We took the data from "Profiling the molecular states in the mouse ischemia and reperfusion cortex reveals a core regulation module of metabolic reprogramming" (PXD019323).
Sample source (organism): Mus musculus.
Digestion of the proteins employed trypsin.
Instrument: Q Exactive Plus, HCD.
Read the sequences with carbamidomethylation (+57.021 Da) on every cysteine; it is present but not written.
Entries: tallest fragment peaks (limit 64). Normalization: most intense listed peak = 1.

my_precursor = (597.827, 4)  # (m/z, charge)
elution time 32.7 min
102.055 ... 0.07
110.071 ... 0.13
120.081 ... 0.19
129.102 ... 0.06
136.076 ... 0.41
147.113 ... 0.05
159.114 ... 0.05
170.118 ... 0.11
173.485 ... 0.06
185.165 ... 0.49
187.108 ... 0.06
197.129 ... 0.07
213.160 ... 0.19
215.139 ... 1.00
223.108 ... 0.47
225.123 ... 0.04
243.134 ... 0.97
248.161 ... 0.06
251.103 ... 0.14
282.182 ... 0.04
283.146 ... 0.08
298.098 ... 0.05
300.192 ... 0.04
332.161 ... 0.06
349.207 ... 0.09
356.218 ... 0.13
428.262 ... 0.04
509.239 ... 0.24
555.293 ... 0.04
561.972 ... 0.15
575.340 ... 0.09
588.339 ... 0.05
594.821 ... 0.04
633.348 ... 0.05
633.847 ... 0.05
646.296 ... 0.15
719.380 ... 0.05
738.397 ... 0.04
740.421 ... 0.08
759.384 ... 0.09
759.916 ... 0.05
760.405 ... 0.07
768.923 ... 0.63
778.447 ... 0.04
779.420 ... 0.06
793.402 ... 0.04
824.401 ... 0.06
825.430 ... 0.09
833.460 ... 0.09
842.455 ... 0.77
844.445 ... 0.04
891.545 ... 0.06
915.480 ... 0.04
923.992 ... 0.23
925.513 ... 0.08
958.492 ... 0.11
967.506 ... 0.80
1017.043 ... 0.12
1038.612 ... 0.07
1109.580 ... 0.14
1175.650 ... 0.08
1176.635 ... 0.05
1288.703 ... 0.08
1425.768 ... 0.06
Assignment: LELVSYFGK(hib)RPPGVLHCTTK
Estimated probability: 0.90
PTMs: hydroxyisobutyrylation on K9
Molecular formula: C109H174N28O30S
Fragment annotation:
147.113,y1
248.161,y2
349.207,y3
509.239,y4
646.296,y5
759.384,y6
915.480,y8
1109.580,y10
555.293,y10(2+)
633.348,y11(2+)
740.421,y12(2+)
768.923,y13(2+)
842.455,y14(2+)
561.972,y14(3+)
923.992,y15(2+)
967.506,y16(2+)
1017.043,y17(2+)
243.134,b2
356.218,b3
129.102,y1-H2O
759.916,y13-H2O(2+)
760.405,y13-NH3(2+)
833.460,y14-H2O(2+)
958.492,y16-H2O(2+)
225.123,b2-H2O
215.139,a2
159.114,int VS-CO
185.165,int LV-CO
187.108,int VS
213.160,int LV
223.108,int SY-CO
251.103,int SY
282.182,int LVS-H2O
298.098,int HC
300.192,int LVS
428.262,int GK(hib)R
102.055,imm. E
110.071,imm. H
120.081,imm. F
136.076,imm. Y
633.847,y11(2+) M+1